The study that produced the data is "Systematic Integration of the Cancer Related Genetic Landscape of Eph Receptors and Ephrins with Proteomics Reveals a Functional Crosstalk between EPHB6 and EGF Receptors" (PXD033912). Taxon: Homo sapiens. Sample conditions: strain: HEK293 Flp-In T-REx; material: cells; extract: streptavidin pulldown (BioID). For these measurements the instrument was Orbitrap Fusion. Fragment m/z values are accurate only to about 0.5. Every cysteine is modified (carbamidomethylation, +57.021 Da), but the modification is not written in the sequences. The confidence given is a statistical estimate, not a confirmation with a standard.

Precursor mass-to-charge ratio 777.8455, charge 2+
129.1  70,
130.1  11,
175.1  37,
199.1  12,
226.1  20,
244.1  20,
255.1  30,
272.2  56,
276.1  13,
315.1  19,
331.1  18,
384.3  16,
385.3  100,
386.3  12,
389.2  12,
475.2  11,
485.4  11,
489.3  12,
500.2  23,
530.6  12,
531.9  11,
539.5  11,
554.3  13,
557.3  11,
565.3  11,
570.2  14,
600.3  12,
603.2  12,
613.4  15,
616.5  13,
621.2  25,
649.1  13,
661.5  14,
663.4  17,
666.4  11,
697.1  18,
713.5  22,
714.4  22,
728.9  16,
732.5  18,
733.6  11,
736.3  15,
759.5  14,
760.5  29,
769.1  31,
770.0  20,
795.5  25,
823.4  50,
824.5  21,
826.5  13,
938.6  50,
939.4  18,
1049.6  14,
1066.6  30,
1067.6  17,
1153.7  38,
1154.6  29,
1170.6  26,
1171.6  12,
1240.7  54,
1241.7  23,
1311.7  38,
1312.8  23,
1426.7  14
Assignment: KDASSQDCYDIPR (prob. 0.99)
Mods: only the fixed ones | Elemental formula: C63H99N19O25S | Calculated mass: 1553.6780 Da | Precursor error: -1.0 ppm | Share of listed intensity explained: 60% | Backbone bonds with an ion: 12 of 12 | Protein: GRB2-associated-binding protein 1 (GAB1, Q13480) | Observed mass: 1553.676 Da
Peaks accounted for:
m/z 175.1: y1
m/z 226.1: b2-H2O
m/z 244.1: b2
m/z 272.2: y2
m/z 315.1: b3
m/z 384.3: b4-H2O
m/z 385.3: y3
m/z 386.3: y3 M+1
m/z 489.3: b5
m/z 500.2: y4
m/z 600.3: b6-NH3
m/z 621.2: y10 2+
m/z 663.4: y5
m/z 732.5: b7
m/z 769.1: p-H2O 2+
m/z 823.4: y6
m/z 824.5: y6 M+1
m/z 938.6: y7
m/z 939.4: y7 M+1
m/z 1066.6: y8
m/z 1067.6: y8 M+1
m/z 1153.7: y9
m/z 1154.6: y9 M+1
m/z 1170.6: b10
m/z 1171.6: b10 M+1
m/z 1240.7: y10
m/z 1241.7: y10 M+1
m/z 1311.7: y11
m/z 1312.8: y11 M+1
m/z 1426.7: y12